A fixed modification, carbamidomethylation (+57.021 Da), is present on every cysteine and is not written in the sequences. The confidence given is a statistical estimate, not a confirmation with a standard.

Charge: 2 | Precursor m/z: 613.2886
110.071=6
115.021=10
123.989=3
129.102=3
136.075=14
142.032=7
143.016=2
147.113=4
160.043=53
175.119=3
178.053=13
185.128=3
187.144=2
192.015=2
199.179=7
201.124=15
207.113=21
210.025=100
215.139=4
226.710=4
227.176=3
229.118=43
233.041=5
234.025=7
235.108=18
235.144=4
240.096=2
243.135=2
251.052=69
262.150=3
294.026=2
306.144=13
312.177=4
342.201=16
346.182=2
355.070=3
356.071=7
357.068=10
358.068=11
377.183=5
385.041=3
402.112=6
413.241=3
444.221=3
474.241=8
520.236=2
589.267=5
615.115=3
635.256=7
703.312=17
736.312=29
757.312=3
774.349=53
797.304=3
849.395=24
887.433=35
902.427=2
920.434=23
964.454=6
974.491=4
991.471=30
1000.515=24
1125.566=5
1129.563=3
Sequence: AYAALTDEESR
Assignment confidence: 0.99
Formula: C51H80N14O21
Calculated monoisotopic mass: 1224.5622 Da
Share of listed intensity explained: 23%
Cleavages seen: 7 of 10
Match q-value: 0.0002
Source protein: Translocation protein SEC63 homolog (SEC63, Q9UGP8)
Residues: 148-158
Stretches of unproven order: A1-Y2, T6-D7
Peak labels: 136.08 [immonium Y] | 175.12 [y1] | 207.11 [a2] | 235.11 [b2] | 262.15 [y2] | 306.14 [b3] | 377.18 [b4] | 520.24 [y4] | 736.31 [y6] | 849.40 [y7] | 902.43 [y8-H2O] | 920.43 [y8] | 991.47 [y9]

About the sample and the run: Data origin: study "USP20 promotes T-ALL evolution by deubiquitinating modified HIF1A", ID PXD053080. Material from Homo sapiens was analysed. Recorded for this sample: material: cell lysate immunoprecipitate; genotype: USP20-Flag overexpression; treatment: anti-Flag (USP20-Flag) pull-down. Cleavage enzyme: trypsin. Instrument of acquisition: Orbitrap Exploris 480. Note that fragments of known charge are reported as if singly charged.